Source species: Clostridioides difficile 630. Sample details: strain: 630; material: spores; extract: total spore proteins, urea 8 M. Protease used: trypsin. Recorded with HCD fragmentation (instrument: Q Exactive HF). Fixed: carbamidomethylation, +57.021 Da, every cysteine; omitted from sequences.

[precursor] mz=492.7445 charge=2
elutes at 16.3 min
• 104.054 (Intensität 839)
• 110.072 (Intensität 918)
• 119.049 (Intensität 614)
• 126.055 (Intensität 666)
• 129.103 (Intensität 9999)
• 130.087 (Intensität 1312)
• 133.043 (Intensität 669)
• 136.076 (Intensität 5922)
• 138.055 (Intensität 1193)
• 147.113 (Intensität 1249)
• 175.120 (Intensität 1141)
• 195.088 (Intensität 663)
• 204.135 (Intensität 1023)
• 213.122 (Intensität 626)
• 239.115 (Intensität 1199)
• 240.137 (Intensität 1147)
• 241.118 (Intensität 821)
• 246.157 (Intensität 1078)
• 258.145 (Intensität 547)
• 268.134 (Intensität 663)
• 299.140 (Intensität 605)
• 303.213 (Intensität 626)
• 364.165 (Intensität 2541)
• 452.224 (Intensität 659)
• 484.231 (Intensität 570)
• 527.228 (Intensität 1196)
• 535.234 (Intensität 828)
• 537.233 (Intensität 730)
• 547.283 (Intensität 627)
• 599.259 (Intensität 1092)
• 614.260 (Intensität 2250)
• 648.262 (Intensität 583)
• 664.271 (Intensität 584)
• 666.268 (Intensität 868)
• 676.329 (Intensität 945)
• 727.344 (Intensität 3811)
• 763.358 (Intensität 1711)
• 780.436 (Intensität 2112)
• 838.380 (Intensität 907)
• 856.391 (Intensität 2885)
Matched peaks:
m/z 147.113: y1+ +K
m/z 204.135: y2+ +G
m/z 364.165: y3+ +C
m/z 527.228: y4+ +Y
m/z 614.260: y5+ +S
m/z 727.344: y6+ +L
m/z 856.391: y7+ +E
m/z 258.145: b2+ +KE
m/z 838.380: b7+
m/z 129.103: y1-H2O+
m/z 130.087: y1-NH3+
m/z 240.137: b2-H2O+
m/z 241.118: b2-NH3+
m/z 484.231: precursor-NH3++
m/z 133.043: Imm-C(cam)
m/z 136.076: Imm-Y
What it could be: {"KELSYCGK": "very strong"}
Formula: C42H69N11O14S; Monoisotopic mass: 983.4746 Da; Error: -0.2 ppm; Cleavages seen: 7 of 7; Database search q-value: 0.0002; Protein: Flavin reductase like domain-containing protein (CD630_21210, Q185R1); Measured neutral mass: 983.474 Da; Order taken from the database: none